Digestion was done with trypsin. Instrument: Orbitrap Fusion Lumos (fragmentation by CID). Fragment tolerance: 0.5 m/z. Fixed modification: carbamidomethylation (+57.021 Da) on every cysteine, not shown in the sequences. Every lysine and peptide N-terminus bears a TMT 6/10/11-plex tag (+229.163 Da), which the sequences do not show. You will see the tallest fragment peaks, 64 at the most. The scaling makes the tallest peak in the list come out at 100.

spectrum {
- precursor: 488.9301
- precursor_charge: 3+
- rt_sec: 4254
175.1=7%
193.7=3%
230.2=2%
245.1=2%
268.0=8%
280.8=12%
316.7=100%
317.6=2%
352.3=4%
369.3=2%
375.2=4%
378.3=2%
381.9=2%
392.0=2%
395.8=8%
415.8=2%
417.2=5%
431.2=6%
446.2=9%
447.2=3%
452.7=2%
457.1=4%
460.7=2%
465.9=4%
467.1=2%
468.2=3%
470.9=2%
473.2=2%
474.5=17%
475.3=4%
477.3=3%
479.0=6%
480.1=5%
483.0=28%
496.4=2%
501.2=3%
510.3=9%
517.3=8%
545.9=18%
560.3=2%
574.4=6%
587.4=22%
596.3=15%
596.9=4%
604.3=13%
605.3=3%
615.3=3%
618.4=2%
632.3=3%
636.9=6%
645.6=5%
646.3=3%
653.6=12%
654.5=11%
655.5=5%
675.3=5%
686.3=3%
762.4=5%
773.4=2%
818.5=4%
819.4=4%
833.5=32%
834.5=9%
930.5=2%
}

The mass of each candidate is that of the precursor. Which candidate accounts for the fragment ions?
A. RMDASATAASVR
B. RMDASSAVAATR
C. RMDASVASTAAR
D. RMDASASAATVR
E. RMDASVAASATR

RMDASASAATVR (D).

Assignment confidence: near certain, 99%
Explained peaks: y1 = 175.1; b3 2+ = 316.7; y3 = 375.2; y9 2+ = 417.2; b6 2+ = 431.2; y4 = 446.2; y4 isotope = 447.2; y10 2+ or b7 2+ = 474.5; precursor-H2O 3+ = 483.0; b8 2+ = 510.3; y5 or b2 = 517.3; b9 2+ = 545.9; b10-H2O 2+ = 587.4; b10 2+ = 596.3; y6 or a3 = 604.3; b3-NH3 = 615.3; b3 = 632.3; y7 = 675.3; b4-NH3 = 686.3; y8 = 762.4; b5-NH3 = 773.4; y9 = 833.5; y9 isotope = 834.5